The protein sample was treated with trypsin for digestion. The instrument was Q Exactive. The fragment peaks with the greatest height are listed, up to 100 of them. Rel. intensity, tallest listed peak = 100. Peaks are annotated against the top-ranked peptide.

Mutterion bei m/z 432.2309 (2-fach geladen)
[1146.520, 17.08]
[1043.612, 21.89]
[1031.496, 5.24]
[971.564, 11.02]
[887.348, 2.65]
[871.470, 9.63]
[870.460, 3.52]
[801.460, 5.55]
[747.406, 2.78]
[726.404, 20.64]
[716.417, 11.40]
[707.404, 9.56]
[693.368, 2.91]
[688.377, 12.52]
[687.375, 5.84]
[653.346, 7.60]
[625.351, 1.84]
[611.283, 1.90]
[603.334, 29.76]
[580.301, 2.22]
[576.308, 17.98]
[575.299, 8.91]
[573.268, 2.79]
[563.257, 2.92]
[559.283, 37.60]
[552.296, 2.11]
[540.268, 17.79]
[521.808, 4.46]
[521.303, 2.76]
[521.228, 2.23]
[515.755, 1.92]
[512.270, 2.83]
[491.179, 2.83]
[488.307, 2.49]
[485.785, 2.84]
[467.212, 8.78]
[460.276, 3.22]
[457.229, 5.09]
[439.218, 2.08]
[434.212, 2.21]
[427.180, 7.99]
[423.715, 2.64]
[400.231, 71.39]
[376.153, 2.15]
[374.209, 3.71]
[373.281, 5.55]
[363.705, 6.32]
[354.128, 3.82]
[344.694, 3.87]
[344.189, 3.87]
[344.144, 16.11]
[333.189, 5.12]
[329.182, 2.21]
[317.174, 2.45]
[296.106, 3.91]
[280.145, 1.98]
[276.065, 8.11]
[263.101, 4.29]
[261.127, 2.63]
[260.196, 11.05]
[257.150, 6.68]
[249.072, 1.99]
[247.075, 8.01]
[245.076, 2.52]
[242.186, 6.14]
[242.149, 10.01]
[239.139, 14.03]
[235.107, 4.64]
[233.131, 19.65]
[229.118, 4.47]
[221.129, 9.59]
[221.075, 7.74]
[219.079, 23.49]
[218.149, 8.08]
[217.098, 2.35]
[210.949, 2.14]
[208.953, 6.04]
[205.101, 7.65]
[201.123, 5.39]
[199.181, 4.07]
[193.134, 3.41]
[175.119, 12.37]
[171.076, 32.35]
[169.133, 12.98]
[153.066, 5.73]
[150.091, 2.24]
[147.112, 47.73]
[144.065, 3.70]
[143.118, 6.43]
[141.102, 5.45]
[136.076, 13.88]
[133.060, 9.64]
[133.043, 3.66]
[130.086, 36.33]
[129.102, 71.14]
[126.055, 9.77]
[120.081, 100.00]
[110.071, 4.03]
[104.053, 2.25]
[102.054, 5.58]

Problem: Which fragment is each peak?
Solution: 147.112 = y1 +K, 260.196 = y2 +I, 373.281 = y3 +L, 488.307 = y4 +D, 603.334 = y5 +D, 716.417 = y6 +L, 261.127 = b2 +M(ox)L, 376.153 = b3 +D, 491.179 = b4 +D, 129.102 = y1-H2O, 130.086 = y1-NH3, 242.186 = y2-H2O, 427.180 = b4-CH4SO, 540.268 = b5-CH4SO, 653.346 = b6-CH4SO, 233.131 = a2, 400.231 = parent-CH4SO 2+, 423.715 = parent-NH3 2+, 104.053 = immonium M

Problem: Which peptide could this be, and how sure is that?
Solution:
* M(ox)LDDLIK - 99%

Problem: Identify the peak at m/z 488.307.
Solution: At m/z 488.307 the ion is y4, which denotes the last 4 residues (DLIK), charge 1+.

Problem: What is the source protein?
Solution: Dynein-1, subspecies f (Dhc98D, Q9VAV5), residues 789 to 795.